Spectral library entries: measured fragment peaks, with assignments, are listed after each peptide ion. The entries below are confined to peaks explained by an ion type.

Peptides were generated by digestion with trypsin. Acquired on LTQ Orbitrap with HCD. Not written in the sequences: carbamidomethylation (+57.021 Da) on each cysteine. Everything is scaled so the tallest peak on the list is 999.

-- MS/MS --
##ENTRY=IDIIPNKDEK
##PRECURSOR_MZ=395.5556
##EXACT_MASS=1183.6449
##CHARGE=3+
Peak m/z, abundance, Annotation
129.1023, 133, y(1)-H2O
130.0869, 53, y(1)-NH3
147.1128, 110, y(1)
199.1804, 188, internal-II-CO
201.1234, 701, a(2)
212.1033, 59, internal-PN
227.1761, 23, internal-II
229.1183, 512, b(2)
243.1439, 16, internal-NK
244.1305, 10, internal-KD
258.1447, 150, y(2)-H2O
276.1553, 126, y(2)
314.2087, 13, a(3)
340.1986, 50, internal-PNK
342.2029, 50, b(3)
356.6860, 28, y(6)-H2O++
357.1779, 25, y(6)-NH3++
358.1705, 15, internal-NKD
365.6898, 222, y(6)++
373.1725, 14, y(3)-H2O
391.1835, 59, y(3)
422.2336, 59, y(7)++
455.2256, 166, internal-PNKD
501.2696, 16, y(4)-H2O
519.2778, 63, y(4)
536.2861, 56, y(9)++
584.2672, 85, internal-PNKDE
616.2979, 18, y(5)-NH3
633.3195, 87, y(5)
712.3590, 55, y(6)-H2O
713.3499, 69, y(6)-NH3
730.3733, 999, y(6)
825.4456, 12, y(7)-H2O
843.4591, 131, y(7)
Reliability: secure, 99%

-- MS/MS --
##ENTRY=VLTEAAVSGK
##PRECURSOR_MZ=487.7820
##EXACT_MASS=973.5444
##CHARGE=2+
Peak m/z, abundance, Annotation
129.1023, 707, y(1)-H2O
130.0862, 200, y(1)-NH3
147.1128, 439, y(1)
185.1648, 999, a(2)
187.1090, 87, y(2)-NH3
204.1352, 61, y(2)
213.1597, 379, b(2)
242.1522, 159, internal-AAV
258.1474, 142, y(6)-NH3++
291.1649, 182, y(3)
373.1733, 86, internal-TEAA
390.2404, 63, y(4)
429.2411, 66, y(9)-H2O++
461.2730, 80, y(5)
478.7690, 77, precursor-H2O++
532.3071, 246, y(6)
661.3594, 167, y(7)
744.3949, 64, y(8)-H2O
762.3995, 710, y(8)
857.4581, 153, y(9)-H2O
858.4463, 115, y(9)-NH3
875.4985, 105, y(9)
Reliability: secure, 99%

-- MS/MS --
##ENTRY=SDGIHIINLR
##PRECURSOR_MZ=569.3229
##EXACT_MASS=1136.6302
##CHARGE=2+
Peak m/z, abundance, Annotation
158.0925, 90, y(1)-NH3
175.0709, 58, a(2)
175.1191, 416, y(1)
203.0674, 109, b(2)
260.0882, 375, b(3)
288.2045, 125, y(2)
308.1736, 136, internal-GIH
383.2414, 782, y(6)++
402.2426, 149, y(3)
468.2957, 263, y(8)++
482.2398, 105, a(5)
510.2304, 194, b(5)
515.3315, 412, y(4)
525.8088, 70, y(9)++
560.3179, 98, precursor-H2O++
623.3177, 67, b(6)
628.4155, 685, y(5)
765.4747, 999, y(6)
Reliability: secure, 99%

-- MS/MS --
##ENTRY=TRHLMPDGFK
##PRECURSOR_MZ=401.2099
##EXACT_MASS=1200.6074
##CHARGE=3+
Peak m/z, abundance, Annotation
120.0807, 623, immonium F
129.1022, 821, y(1)-H2O
130.0862, 475, y(1)-NH3
147.1129, 999, y(1)
254.6539, 134, b(4)++
258.1556, 127, b(2)
270.1092, 153, internal-PDG
282.1454, 170, y(5)++
294.1833, 67, y(2)
351.2025, 218, y(3)
395.2156, 586, b(3)
466.2310, 115, y(4)
508.3011, 429, b(4)
545.2677, 64, y(5)-H2O
563.2849, 448, y(5)
639.3395, 140, b(5)
694.3281, 74, y(6)
Reliability: secure, 99%

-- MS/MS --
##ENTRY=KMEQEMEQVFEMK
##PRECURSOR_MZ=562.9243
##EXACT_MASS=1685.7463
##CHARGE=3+
Peak m/z, abundance, Annotation
120.0810, 999, immonium F
129.1023, 713, y(1)-H2O
130.0865, 255, y(1)-NH3
147.1132, 461, y(1)
278.1535, 248, y(2)
517.2474, 142, b(4)
554.2678, 335, y(4)
629.2573, 180, b(5)-NH3
646.2888, 284, b(5)
653.3335, 253, y(5)
764.3702, 183, y(6)-NH3
777.3410, 213, b(6)
781.3997, 200, y(6)
Reliability: secure, 99%